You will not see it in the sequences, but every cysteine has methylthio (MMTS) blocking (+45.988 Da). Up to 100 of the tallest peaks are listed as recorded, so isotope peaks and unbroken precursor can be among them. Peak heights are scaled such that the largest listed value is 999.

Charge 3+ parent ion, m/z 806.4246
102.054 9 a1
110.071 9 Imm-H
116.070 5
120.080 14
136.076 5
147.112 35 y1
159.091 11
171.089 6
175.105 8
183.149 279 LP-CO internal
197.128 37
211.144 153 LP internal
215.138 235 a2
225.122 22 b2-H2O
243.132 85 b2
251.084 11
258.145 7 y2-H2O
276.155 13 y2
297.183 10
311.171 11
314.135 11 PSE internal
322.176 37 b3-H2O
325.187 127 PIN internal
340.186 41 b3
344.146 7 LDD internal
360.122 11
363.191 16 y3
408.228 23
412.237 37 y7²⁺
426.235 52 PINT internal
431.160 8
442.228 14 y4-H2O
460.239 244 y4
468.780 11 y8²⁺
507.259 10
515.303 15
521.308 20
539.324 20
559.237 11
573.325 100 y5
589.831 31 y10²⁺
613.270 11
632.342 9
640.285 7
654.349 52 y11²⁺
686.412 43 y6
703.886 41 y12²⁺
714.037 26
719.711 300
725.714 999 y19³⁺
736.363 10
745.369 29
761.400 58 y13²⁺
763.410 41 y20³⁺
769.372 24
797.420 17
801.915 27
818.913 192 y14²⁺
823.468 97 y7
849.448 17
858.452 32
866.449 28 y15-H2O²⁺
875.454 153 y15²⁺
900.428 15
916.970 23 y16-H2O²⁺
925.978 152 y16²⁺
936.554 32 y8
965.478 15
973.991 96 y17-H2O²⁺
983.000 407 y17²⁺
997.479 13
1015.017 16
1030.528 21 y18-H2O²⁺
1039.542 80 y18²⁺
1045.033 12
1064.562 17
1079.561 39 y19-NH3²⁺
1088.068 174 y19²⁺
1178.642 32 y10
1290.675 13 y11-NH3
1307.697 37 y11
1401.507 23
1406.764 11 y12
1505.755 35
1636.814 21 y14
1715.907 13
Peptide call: ELPINTLDDVENQIHILPSEK
Probability correct: 0.99
Calculated mass: 2416.2486 Da | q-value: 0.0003 | Source protein: KASH domain-containing protein (HPBE_LOCUS4197, A0A3P8AH06) | Protein positions: 540-560 | Measured neutral mass: 2416.252 Da | Order taken from the database: N12-Q13

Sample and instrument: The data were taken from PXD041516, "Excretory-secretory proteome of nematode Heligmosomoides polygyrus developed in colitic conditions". The analysed material came from Heligmosomoides polygyrus bakeri. Digestion: trypsin. Instrument: LTQ Orbitrap Elite.